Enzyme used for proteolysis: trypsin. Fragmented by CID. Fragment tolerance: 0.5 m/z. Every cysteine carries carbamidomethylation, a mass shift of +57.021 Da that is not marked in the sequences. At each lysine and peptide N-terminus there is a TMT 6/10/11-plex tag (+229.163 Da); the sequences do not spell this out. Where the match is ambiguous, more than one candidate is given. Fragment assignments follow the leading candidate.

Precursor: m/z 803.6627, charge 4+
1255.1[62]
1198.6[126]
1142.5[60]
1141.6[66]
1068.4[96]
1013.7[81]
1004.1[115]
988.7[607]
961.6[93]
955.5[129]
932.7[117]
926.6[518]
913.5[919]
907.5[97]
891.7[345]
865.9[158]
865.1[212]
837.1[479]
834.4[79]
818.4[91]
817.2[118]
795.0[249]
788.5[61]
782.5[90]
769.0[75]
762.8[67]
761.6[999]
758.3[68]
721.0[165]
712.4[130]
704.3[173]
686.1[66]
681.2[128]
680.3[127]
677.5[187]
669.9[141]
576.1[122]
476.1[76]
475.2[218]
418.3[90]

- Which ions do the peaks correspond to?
  418.3 y4, 475.2 y5, 576.1 y6, 704.3 y7, 817.2 y8, 677.5 b10++, 721.0 b11++, 834.4 b13++, 891.7 b14++, 1004.1 b17++, 1068.4 b18++, 1141.6 b19++, 1255.1 b21++, 686.1 y7-H2O, 476.1 y5 isotope

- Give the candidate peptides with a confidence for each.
  GLTMLDHEQVSPEDPGAQFLIQTGSVGR [near certain, 99%]

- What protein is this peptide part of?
  SUMO-activating enzyme subunit 1 (Sae1, Q9R1T2), residues 66 to 93.

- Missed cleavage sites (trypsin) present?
  Zero.

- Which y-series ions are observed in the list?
  y4, y5, y6, y7 and y8.

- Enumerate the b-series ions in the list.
  b10, b11, b13, b14, b17, b18, b19 and b21.